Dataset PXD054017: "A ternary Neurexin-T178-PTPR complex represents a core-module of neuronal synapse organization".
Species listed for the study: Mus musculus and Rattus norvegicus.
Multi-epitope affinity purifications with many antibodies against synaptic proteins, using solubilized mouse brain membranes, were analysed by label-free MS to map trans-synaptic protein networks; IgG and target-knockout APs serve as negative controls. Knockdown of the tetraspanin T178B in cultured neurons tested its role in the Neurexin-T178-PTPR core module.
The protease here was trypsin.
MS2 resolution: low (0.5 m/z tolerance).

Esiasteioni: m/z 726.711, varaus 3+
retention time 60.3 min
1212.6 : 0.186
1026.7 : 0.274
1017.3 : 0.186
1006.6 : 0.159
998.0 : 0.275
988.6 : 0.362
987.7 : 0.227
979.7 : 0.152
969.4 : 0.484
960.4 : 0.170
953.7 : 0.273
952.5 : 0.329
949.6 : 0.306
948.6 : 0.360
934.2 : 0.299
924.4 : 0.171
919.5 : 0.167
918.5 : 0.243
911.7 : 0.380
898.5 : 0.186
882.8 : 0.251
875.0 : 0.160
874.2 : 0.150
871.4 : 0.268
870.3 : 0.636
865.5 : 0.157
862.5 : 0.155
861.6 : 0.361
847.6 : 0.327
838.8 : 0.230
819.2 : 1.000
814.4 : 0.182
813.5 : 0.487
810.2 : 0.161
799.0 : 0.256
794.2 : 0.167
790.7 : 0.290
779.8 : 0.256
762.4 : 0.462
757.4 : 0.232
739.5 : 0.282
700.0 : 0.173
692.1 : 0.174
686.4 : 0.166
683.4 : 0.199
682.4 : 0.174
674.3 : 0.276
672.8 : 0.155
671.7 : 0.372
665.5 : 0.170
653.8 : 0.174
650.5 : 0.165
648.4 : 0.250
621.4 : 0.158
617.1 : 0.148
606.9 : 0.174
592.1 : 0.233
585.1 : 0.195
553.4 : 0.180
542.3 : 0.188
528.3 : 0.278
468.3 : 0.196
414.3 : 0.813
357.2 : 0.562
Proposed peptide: [+57.0215]-AIAQSGTAISSWSVNYQPLK
Estimated confidence: moderate
Alternative assignments: none
Identified fragments: 357.2 -> y3, 468.3 -> y4-17, 528.3 -> b5, 606.9 -> b12-18^2+, 648.4 -> y5, 650.5 -> b13-18^2+, 686.4 -> b7, 700.0 -> b14-18^2+, 757.4 -> b8, 762.4 -> y6, 847.6 -> b16^2+, 861.6 -> y7, 862.5 -> y7 13C, 911.7 -> b17^2+, 948.6 -> y8, 969.4 -> y18^2+, 1212.6 -> b12-18